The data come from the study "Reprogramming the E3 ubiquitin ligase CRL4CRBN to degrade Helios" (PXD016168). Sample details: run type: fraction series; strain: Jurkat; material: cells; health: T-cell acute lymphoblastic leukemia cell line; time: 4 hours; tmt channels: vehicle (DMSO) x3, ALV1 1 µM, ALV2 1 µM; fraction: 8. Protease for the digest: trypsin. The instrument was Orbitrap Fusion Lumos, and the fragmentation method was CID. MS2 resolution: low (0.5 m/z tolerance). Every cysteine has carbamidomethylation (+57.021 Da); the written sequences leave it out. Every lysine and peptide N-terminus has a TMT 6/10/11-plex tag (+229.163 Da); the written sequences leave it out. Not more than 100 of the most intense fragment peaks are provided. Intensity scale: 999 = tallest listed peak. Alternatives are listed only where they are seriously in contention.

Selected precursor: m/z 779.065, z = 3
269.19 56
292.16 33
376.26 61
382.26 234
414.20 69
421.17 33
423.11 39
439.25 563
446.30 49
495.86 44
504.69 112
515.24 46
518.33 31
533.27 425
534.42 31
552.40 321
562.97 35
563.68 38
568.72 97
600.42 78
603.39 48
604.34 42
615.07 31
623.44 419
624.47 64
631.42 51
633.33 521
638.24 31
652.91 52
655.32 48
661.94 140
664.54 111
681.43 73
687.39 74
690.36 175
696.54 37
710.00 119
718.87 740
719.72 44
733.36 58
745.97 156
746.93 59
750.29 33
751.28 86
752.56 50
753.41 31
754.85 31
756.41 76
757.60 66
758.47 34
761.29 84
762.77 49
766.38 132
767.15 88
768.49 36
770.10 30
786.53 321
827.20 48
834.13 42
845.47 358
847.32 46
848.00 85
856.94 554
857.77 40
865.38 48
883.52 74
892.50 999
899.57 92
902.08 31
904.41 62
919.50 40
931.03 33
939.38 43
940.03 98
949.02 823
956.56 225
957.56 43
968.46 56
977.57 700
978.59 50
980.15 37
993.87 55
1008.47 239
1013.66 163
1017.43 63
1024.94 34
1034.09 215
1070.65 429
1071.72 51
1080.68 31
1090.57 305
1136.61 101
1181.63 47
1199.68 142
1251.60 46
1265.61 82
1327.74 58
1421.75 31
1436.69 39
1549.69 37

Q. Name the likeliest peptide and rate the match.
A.
1) DTSPGSAYQEGGGLYALGLIH (very high, 99%)

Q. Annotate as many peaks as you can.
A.
b16(2+) 892.50
b17(2+) 949.02
b13(2+) 718.87
b18(2+) 977.57
y4 439.25
b15(2+) 856.94
b10(2+) 633.33
y11 1070.65
b3 533.27
y6 623.44
b7 845.47
y7 786.53
y5 552.40
b20(2+) 1090.57
b8 1008.47
y3 382.26
y9 956.56
b19(2+) 1034.09
b12(2+) 690.36
y10 1013.66
y14(2+) 745.97
y12 1199.68
b11(2+) 661.94
b14-H2O(2+) 766.38
b13-H2O(2+) 710.00
b8(2+) 504.69
y13(2+) 664.54
b9 1136.61
b17-H2O(2+) 940.03
b9(2+) 568.72
y8 899.57
b15-H2O(2+) 848.00
b10 1265.61
y12(2+) 600.42
b6-H2O 756.41
b5 687.39
y13 1327.74
y2 269.19
y11+i 1071.72
b2 446.30
y12-H2O 1181.63
y9+i 957.56
b13 1436.69
b14 1549.69
y7-H2O 768.49
y18(2+) 902.08

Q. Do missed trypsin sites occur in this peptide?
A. The peptide contains none.

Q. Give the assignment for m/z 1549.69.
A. m/z 1549.69 = b14; the first 14 residues (DTSPGSAYQEGGGL), charge 1+.

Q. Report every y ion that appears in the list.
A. y2, y3, y4, y5, y6, y7, y8, y9, y10, y11, y12, y13, y14 and y18.

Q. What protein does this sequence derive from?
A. 26S proteasome non-ATPase regulatory subunit 1 (PSMD1, Q99460), residues 430 to 450.